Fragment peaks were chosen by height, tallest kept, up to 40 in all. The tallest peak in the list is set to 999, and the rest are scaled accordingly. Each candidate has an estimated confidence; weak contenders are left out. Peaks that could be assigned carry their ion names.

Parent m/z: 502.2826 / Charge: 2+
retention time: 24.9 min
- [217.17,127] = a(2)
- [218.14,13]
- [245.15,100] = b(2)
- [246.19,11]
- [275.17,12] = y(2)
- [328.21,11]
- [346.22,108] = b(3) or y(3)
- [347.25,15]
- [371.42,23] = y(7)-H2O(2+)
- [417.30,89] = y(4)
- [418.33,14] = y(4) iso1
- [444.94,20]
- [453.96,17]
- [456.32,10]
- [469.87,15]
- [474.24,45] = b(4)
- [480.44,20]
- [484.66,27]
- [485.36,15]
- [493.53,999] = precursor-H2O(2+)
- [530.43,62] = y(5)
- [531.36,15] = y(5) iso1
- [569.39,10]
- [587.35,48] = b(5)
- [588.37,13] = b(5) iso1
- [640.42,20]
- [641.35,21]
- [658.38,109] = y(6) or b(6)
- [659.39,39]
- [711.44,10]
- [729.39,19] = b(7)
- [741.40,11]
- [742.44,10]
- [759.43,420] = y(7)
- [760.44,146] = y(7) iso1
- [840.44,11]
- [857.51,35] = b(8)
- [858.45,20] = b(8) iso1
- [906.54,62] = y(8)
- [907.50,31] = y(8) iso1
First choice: PFTQLAAQK
Conf.: very high, 99%
Close rivals: none
Modifications: none | Backbone bonds with an ion: 6 of 8 | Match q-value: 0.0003

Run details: Sample conditions: run type: standard; material: synthetic tryptic peptide pool. Instrument: Orbitrap Fusion ETD; fragmentation: CID. Fragment m/z values are accurate only to about 0.5. These are synthetic peptides, not a digest.